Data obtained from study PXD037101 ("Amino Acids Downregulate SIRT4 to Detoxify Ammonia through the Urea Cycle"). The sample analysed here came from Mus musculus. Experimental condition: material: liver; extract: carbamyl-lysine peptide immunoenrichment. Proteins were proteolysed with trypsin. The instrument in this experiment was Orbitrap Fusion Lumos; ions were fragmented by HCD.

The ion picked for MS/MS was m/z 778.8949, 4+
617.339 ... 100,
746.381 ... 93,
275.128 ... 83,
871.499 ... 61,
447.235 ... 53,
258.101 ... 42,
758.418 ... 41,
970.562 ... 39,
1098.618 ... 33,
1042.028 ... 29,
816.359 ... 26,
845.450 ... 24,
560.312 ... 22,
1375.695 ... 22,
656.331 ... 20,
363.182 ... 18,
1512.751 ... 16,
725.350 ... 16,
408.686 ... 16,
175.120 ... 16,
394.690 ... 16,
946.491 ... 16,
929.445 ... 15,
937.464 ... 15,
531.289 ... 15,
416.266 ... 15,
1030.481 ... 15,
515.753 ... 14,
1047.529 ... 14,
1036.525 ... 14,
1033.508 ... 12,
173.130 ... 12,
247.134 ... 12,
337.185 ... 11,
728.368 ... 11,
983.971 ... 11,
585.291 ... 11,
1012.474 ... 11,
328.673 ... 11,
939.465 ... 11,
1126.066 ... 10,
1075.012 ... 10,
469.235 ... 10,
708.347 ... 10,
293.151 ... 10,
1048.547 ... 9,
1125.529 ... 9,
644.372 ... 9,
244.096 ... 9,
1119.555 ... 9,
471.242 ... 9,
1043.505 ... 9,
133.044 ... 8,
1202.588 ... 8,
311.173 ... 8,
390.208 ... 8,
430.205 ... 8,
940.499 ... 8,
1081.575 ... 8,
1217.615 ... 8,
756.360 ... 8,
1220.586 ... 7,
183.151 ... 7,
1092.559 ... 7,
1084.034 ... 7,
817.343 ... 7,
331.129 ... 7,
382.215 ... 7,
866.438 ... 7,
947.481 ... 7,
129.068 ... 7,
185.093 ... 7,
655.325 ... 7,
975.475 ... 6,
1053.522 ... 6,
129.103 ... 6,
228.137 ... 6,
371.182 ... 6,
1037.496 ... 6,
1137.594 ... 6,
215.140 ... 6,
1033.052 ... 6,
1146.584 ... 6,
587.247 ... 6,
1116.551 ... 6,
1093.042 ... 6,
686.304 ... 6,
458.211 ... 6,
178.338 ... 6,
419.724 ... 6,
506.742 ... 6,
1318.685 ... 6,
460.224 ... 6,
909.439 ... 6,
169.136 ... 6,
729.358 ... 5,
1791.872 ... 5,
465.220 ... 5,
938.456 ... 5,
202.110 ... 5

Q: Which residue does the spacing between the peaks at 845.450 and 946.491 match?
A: The gap amounts to 101.041; the matching residue is threonine (T) at residue mass 101.048.

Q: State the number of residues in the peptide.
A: Peptide length = 29 residues.

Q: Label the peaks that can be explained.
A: y6+ 617.34, y7+ 746.38, b2+ 275.13, y4+ 447.24, y20++ 1042.03, b7+ 816.36, y8+ 845.45, y5+ 560.31, y14+ 1375.70, b6+ 656.33, y15+ 1512.75, b7++ 408.69, y1+ 175.12, y9+ 946.49, b8+ 929.45, b9+ 1030.48, b9++ 515.75, y10+ 1047.53, b19++ 1033.51, a2+ 247.13, y7-H2O+ 728.37, b18++ 983.97, b5+ 585.29, b9-H2O+ 1012.47, b6++ 328.67, b17-H2O++ 939.47, b20-H2O++ 1075.01, int PIC[Carbamidomethyl]SLH 708.35, b5++ 293.15, b21-H2O++ 1125.53, b4+ 471.24, Imm-C(cam) 133.04, int PVN 311.17, y3+ 390.21, y4-NH3+ 430.21, y23-NH3++ 1220.59, y21++ 1092.56, b20++ 1084.03, int PVNAC[Carbamidomethyl]L 655.33, b18-NH3++ 975.48, int GLG 228.14, int LT 215.14, int PIC[Carbamidomethyl]S 458.21, b9-H2O++ 506.74, y13+ 1318.69, y7-NH3+ 729.36, b8++ 465.22

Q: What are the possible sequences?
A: HHPVNAC[Carbamidomethyl]LTPIC[Carbamidomethyl]SLHGTAVTTVEGLGNTR
Probability correct: 99%

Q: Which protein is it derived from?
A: Aldehyde oxidase 1 (Aox1, O54754), residues 67 to 95.

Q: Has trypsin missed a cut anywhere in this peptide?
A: No, none.

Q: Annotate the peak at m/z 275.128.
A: The peak at m/z 275.128 is the ion b2+, which here means the first 2 residues (HH), charge 1+.